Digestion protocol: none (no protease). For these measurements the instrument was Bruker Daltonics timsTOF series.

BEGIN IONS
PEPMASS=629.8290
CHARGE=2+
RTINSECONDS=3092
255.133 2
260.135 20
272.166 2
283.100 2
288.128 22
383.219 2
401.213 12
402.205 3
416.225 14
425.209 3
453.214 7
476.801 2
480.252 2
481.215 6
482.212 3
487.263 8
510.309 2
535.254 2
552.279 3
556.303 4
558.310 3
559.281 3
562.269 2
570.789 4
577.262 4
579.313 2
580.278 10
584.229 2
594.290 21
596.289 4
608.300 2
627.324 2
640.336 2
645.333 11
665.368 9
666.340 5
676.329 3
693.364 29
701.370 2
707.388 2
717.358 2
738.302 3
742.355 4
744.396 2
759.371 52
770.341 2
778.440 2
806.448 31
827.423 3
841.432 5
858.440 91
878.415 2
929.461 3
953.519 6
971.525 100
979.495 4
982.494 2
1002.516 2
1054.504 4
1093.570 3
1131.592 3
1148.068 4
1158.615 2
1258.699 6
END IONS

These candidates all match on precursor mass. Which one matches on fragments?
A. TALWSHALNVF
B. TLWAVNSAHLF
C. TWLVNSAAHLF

The answer is C. Matched b and y ions per candidate: 4 for A, 6 for B and 12 for C.

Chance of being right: 99%
Assignments: 416.23 (y3), 487.26 (y4), 558.31 (y5), 645.33 (y6), 759.37 (y7), 858.44 (y8), 971.53 (y9), 579.31 (y10++), 288.13 (b2), 401.21 (b3), 701.37 (b6), 1093.57 (b10), 627.32 (y6-H2O), 742.36 (y7-NH3), 953.52 (y9-H2O), 570.79 (y10-NH3++), 260.14 (a2)